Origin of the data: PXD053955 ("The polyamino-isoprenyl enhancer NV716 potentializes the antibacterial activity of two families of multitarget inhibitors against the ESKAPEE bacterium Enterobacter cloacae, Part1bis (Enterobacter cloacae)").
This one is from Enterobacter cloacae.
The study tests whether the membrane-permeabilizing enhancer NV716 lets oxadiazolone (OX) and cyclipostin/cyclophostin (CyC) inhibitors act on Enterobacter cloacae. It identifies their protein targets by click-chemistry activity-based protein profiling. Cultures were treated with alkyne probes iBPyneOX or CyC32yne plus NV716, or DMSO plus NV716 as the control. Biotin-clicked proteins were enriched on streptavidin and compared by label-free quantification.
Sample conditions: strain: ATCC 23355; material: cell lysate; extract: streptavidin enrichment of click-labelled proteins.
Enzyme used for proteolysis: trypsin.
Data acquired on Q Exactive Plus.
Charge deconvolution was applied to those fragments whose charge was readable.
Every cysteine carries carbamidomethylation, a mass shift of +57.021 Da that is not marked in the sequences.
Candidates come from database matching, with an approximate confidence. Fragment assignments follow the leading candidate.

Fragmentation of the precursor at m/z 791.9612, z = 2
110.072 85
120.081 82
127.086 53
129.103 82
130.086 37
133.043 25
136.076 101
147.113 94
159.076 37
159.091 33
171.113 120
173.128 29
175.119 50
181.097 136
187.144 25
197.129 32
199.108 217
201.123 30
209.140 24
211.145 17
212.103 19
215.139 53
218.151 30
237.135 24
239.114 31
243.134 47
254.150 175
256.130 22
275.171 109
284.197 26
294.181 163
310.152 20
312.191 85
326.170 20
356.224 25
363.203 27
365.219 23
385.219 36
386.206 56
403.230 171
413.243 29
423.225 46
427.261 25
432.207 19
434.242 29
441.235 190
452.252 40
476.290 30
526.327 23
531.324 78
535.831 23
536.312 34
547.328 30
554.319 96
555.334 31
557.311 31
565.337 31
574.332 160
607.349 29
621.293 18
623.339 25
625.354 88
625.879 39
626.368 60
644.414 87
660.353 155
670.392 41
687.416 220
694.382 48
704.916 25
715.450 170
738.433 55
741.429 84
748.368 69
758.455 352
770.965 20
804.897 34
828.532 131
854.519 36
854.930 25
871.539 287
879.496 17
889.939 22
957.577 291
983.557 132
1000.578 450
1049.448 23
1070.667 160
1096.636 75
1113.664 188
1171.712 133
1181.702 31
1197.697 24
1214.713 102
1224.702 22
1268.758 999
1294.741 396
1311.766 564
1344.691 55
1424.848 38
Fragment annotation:
m/z 129.103: y1-H2O
m/z 130.086: y1-NH3
m/z 147.113: y1
m/z 159.076: b2
m/z 171.113: int. PT-CO
m/z 181.097: int. PT-H2O
m/z 187.144: int. TI-CO
m/z 197.129: int. TI-H2O
m/z 199.108: int. PT
m/z 201.123: y2-NH3
m/z 211.145: int. LP
m/z 215.139: int. TI
m/z 218.151: y2
m/z 243.134: int. IE
m/z 254.150: b3-H2O
m/z 275.171: y3
m/z 294.181: int. LPT-H2O
m/z 312.191: int. LPT
m/z 385.219: y4-H2O
m/z 386.206: y4-NH3
m/z 403.230: y4
m/z 441.235: int. PTIE
m/z 452.252: b5-H2O
m/z 554.319: int. PTIEL
m/z 565.337: b6-H2O
m/z 574.332: y5
m/z 625.354: int. PTIELA
m/z 670.392: y6-NH3
m/z 687.416: y6
m/z 694.382: b7-H2O
m/z 741.429: y7-NH3
m/z 758.455: y7
m/z 871.539: y8
m/z 983.557: y9-NH3
m/z 1000.578: y9
m/z 1096.636: y10-NH3
m/z 1113.664: y10
m/z 1197.697: y11-NH3
m/z 1214.713: y11
m/z 1294.741: y12-NH3
m/z 1311.766: y12
m/z 1424.848: y13
Match: ASLPTIELALK(carb)QGAK, probability 0.90
Formula: C70H123N19O22; Calculated monoisotopic mass: 1581.9090 Da; Error: -0.7 ppm; Backbone bonds with an ion: 13 of 14; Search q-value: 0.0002; Protein: Phosphoglycerate kinase (pgk, A0A6S5JWX2); Protein's organism: Enterobacter cloacae; Precursor neutral mass: 1581.908 Da; Order not shown by the fragments: A1-S2